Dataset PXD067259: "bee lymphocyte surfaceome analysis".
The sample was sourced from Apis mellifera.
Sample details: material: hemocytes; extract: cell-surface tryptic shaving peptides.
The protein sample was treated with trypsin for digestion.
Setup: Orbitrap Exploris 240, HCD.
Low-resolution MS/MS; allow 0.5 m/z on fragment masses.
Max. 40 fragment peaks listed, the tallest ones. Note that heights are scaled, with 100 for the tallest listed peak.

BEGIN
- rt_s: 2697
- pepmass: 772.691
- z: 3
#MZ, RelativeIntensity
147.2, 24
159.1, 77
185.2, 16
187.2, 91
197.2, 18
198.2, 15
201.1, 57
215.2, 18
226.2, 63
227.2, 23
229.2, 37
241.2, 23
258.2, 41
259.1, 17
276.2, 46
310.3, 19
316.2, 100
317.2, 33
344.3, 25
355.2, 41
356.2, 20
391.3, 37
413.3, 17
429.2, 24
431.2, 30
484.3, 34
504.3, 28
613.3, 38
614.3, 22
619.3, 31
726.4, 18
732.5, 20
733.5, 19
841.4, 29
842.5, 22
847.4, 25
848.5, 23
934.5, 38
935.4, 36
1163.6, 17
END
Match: DAELPQEEEIDLSDIDLDEK (near certain)
Monoisotopic mass: 2315.0540 Da
Intensity explained: 48%
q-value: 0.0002
Protein: protein disulfide-isomerase (412526, A0A7M7R900)
Location: 405-424
Observed mass: 2315.051 Da
Order not fixed by the main ion series: D1-A2, P5-L12
Assigned peaks:
ion	m/z
b3	316.2
b2	187.2
a2	159.1
y2	276.2
y2-H2O	258.2
y8	934.5
y3	391.3
y5	619.3
y4	504.3
y7	847.4
b4	429.2
y1	147.2
y6	732.5
y5 2+	310.3
b13-H2O 2+	726.4
b4 2+	215.2